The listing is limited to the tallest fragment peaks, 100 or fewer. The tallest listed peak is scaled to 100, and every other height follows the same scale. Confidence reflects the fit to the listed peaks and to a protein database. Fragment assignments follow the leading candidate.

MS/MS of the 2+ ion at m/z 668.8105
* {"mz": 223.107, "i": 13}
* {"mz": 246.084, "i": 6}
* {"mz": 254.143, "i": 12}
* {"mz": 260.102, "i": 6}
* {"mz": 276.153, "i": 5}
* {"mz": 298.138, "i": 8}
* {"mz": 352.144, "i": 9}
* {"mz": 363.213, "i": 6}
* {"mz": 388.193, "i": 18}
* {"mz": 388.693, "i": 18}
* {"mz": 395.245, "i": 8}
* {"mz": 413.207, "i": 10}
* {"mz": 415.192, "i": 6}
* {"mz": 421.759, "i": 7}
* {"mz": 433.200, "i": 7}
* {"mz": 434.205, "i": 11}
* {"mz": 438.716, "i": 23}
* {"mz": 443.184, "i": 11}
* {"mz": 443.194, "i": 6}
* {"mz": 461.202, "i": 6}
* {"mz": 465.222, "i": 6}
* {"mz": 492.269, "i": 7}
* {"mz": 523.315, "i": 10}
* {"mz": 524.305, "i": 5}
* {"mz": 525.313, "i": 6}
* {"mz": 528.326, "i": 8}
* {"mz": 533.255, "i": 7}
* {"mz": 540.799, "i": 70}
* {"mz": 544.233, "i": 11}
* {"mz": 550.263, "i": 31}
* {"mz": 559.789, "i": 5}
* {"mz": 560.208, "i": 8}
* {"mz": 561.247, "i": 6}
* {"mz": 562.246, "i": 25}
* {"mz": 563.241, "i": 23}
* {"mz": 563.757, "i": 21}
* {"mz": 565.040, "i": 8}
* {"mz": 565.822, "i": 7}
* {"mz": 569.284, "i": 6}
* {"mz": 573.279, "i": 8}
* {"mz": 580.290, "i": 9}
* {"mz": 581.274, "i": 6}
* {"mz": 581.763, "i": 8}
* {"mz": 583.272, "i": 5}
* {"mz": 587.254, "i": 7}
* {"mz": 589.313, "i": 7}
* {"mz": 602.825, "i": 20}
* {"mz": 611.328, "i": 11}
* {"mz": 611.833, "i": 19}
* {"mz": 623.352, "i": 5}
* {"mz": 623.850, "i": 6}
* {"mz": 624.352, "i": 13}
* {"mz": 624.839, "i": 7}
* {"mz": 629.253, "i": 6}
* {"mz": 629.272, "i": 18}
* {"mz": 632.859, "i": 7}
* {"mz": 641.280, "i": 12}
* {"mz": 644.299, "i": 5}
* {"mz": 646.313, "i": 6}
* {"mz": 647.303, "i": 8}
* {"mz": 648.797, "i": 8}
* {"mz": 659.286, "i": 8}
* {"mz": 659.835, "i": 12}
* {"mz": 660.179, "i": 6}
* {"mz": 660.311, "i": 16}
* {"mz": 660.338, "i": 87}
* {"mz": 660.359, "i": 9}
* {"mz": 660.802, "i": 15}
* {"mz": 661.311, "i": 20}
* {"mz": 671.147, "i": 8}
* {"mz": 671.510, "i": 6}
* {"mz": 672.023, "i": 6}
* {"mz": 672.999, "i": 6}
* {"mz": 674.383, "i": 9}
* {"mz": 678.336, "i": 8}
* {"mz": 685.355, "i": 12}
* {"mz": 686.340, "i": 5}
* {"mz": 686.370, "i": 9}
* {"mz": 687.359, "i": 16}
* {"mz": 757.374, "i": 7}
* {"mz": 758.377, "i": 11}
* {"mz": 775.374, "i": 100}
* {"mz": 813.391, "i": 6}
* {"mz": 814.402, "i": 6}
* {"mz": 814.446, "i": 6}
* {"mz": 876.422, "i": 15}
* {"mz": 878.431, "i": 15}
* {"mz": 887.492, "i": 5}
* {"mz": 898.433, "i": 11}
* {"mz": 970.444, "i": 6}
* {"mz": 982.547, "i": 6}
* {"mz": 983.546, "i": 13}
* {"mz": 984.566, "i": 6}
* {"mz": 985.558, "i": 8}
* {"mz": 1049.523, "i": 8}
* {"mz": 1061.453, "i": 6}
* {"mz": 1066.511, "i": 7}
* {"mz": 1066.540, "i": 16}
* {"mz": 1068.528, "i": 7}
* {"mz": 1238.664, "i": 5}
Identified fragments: [(276.153, "y2 +EK"), (413.207, "y3 +H"), (550.263, "y4 +H"), (678.336, "y5 +Q"), (775.374, "y6 +P"), (388.193, "y6^2"), (876.422, "y7 +T"), (438.716, "y7^2"), (563.757, "y9^2 +SY"), (298.138, "b3 +(pyro)-QVS"), (461.202, "b4 +Y"), (562.246, "b5 +T"), (659.286, "b6 +P"), (1061.453, "b9 +QHH"), (533.255, "y4-NH3"), (661.311, "y5-NH3"), (757.374, "y6-H2O"), (443.194, "b4-H2O"), (544.233, "b5-H2O"), (641.280, "b6-H2O"), (587.254, "b10-NH3^2"), (660.311, "parent-NH3^2"), (629.272, "PQHHE internal"), (388.693, "y6^2 iso1")]
Suggested sequence: (pyro)-QVSYTPQHHEK [confident, 99%]
PTMs: cyclisation to pyroglutamate on the N-terminus
Calculated mass: 1335.6208 Da
Error: -10.7 ppm
Bonds covered: 8 of 10
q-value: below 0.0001
Precursor neutral mass: 1335.606 Da
Order not shown by the fragments: Q1-V2, E10-K11

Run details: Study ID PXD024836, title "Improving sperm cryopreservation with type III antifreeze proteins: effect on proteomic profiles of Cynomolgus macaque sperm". Conditions of this sample: organism: Macaca fascicularis; material: sperm. Protein cleavage by trypsin. Analysis was carried out on timsTOF Pro.